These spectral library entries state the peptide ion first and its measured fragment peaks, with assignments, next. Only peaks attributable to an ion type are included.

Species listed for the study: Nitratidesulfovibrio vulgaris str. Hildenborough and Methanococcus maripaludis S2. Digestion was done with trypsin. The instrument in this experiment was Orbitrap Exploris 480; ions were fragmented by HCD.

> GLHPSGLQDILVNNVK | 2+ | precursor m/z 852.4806
1396.785[1.00] y13
308.173[0.95] b3
110.072[0.55] Imm-H
290.162[0.42] b3-H2O
767.427[0.22] y14²⁺
698.895[0.20] y13²⁺
474.269[0.19] y4
758.420[0.18] y14-H2O²⁺
1131.620[0.17] b11
1230.688[0.16] b12
1018.539[0.13] b10
686.426[0.13] y6
1299.733[0.12] y12
905.451[0.11] b9
573.337[0.11] y5
235.120[0.10] internal HP
1212.707[0.10] y11
799.504[0.09] y7
1379.755[0.09] y13-NH3
843.972[0.08] precursor-NH3²⁺
1042.589[0.08] y9
598.284[0.07] internal PSGLQD
509.770[0.07] b10²⁺
129.103[0.06] y1-H2O
457.245[0.06] y4-NH3
566.314[0.06] b11²⁺
147.113[0.06] y1
914.542[0.06] y8
729.895[0.06] b14²⁺
360.227[0.06] y3
328.165[0.05] internal VNN
246.183[0.05] y2
843.477[0.05] precursor-H2O²⁺
662.370[0.05] b7
1344.746[0.05] b13
483.255[0.04] internal PSGLQ
130.087[0.03] y1-NH3
1557.822[0.03] b15
615.852[0.03] b12²⁺
1378.770[0.03] y13-H2O
343.200[0.03] y3-NH3
453.230[0.03] b9²⁺
779.428[0.03] b15²⁺
280.178[0.03] a3
229.095[0.03] internal NN
1025.566[0.03] y9-NH3
ID confidence: confident